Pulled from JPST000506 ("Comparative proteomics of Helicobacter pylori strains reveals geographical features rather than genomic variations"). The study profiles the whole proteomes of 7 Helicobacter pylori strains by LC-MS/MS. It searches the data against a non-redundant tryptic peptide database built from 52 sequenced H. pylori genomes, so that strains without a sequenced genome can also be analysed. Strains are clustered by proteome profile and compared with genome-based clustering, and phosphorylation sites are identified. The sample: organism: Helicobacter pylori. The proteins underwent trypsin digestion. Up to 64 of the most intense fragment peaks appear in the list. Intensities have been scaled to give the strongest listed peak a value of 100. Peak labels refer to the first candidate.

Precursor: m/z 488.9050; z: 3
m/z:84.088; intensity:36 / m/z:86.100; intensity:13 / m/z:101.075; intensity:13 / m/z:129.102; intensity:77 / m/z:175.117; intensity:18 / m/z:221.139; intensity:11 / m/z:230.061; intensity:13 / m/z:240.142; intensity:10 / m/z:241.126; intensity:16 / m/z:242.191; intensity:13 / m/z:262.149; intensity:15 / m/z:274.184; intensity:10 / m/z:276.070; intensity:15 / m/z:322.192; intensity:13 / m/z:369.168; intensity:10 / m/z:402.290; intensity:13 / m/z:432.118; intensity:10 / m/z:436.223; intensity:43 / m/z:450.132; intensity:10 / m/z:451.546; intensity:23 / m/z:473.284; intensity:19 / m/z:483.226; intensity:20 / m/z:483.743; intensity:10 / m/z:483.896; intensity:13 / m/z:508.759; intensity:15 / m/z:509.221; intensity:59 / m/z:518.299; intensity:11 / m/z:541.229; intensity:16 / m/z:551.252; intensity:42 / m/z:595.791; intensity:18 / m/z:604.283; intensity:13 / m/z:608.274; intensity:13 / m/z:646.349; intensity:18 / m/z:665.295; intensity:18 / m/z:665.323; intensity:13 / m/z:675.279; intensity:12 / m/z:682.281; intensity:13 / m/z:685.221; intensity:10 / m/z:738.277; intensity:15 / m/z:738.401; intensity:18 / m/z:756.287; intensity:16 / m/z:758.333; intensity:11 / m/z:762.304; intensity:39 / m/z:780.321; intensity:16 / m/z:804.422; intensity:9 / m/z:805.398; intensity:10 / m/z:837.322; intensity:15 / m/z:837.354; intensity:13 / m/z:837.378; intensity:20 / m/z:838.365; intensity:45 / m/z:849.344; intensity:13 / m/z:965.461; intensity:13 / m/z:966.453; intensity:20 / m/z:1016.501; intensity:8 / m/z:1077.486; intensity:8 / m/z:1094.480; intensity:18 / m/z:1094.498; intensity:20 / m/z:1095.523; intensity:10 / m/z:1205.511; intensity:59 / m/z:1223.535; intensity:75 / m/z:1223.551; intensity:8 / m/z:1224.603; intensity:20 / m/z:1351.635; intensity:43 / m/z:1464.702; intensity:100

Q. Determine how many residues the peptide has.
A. Length: 12 residues.

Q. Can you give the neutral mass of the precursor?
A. Neutral mass: 1463.693 Da; formula: (m/z − 1.00728) × 3.

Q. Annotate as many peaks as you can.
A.
175.117	y1+
322.192	y2+
436.223	y3+
551.252	y4+
665.295	y5+
780.321	y6+
837.354	y7+
965.461	y8+
483.226	y8++
1094.480	y9+
1223.535	y10+
1351.635	y11+
242.191	b2+
762.304	y6-H2O+
1205.511	y10-H2O+
1464.702	parent+

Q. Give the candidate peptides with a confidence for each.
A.
1. LKEEKGDNDNFR	0.99
Further peaks fit a co-eluting peptide: C[Carbamidomethyl]DSSPDSAEDVRK [z=3] - b4+ 450.132, y5+ 646.349, y7+ 804.422, y9+ 1016.501